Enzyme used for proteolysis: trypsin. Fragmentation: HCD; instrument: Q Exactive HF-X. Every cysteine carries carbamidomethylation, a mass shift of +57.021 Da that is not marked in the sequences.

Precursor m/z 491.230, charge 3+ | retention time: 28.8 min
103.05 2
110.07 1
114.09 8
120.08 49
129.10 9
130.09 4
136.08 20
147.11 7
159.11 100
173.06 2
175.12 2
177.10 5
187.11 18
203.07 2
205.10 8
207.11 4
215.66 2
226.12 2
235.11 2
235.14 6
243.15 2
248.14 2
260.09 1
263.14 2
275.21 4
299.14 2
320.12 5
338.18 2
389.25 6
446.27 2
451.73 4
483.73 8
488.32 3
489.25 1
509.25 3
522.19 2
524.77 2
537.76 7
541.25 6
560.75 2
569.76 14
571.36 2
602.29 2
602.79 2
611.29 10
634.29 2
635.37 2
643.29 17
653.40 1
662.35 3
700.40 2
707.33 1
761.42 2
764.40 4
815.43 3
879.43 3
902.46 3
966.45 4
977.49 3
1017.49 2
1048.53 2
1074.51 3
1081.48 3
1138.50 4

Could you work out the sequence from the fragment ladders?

The neutral mass of the precursor (m/z 491.230, 3+) is 1470.668 Da.

y series | from C-terminus | start H2O + H+ (19.018):
y1 147.11: +128.09 = K
y2 275.21: +128.10 = K
y3 389.25: +114.04 = N
y4 488.32: +99.07 = V
y6 764.40: +276.08 = possibly E + M(+15.99) (order not shown)
y7 879.43: +115.03 = D
y8 966.45: +87.02 = S
y9 1081.48: +115.03 = D
y10 1138.50: +57.02 = G
End of the y ladder to MH+: 333.18 = a gap, left open

These steps get as far as <gap 333.18>GDSD<gap 276.08>VNKK, leaving the gaps open.

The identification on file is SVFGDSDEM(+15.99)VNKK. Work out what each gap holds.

333.18: SVF, 333.169 by calculation
276.08: EM(+15.99), 276.078 by calculation
Calculated mass 1470.666 Da; observed 1470.668 Da.

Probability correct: 99%
Peak assignments:
120.08	immonium F
129.10	y1-H2O+
130.09	y1-NH3+
147.11	y1+
159.11	a2+
173.06	internal GD
177.10	internal FG-CO
187.11	b2+
203.07	internal DS
205.10	internal FG
243.15	internal NK
260.09	internal GDS
275.21	y2+
320.12	internal FGD
389.25	y3+
451.73	y8-CH4SO++
483.73	y8++
488.32	y4+
489.25	internal M(+15.99)VNK
509.25	y9-CH4SO++
537.76	y10-CH4SO++
541.25	y9++
560.75	y10-H2O++
569.76	y10++
571.36	y5-CH4SO+
611.29	y11-CH4SO++
634.29	y11-H2O++
643.29	y11++
700.40	y6-CH4SO+
764.40	y6+
879.43	y7+
902.46	y8-CH4SO+
966.45	y8+
1017.49	y9-CH4SO+
1074.51	y10-CH4SO+
1081.48	y9+
1138.50	y10+
Probable second peptide in the scan: VYYASEVTDGNKK (3+, m/z 491.91): b2+ 263.14, y4+ 446.27, y6+ 662.35, y7+ 761.42, y9+ 977.49, y10+ 1048.53